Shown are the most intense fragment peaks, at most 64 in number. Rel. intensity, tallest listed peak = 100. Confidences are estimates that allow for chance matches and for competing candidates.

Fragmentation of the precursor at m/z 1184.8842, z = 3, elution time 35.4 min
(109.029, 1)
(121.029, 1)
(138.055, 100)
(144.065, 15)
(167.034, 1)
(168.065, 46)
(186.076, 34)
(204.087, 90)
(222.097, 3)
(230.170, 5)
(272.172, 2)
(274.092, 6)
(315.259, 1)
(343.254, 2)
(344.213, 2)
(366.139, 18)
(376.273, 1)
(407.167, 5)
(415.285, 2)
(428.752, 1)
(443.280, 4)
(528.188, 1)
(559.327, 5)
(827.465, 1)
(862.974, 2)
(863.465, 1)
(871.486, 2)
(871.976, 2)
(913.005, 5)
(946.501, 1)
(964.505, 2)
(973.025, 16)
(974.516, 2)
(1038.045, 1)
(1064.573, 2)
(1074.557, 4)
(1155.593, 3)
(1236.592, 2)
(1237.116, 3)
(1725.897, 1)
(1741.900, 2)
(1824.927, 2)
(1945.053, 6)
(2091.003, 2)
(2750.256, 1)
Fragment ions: 272.172 y2 | 827.465 y8 | 343.254 b1 | 559.327 b3 | 1155.593 b9-17 | 315.259 a1 | 138.055 HexNAc fragment oxonium | 144.065 HexNAc fragment oxonium | 168.065 HexNAc-2H2O oxonium | 186.076 HexNAc-H2O oxonium | 204.087 HexNAc oxonium | 366.139 HexHexNAc oxonium | 528.188 Hex2HexNAc oxonium | 871.486 Y0^2+ | 973.025 Y1^2+ | 1074.557 Y2^2+ | 1945.053 Y1 | 230.170 tag ion
Sequence: [TMT6plex]-ITDIENGSLANIPR carrying about 1810 Da of N-glycan of unsettled composition, taking the precursor as the M+1 isotope peak
Match probability: 90%
Runners-up: none close

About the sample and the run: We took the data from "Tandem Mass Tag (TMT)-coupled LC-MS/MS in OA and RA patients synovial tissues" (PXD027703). The material is from Homo sapiens. Peptides were generated by digestion with trypsin. MS/MS on Q Exactive, fragmentation by HCD.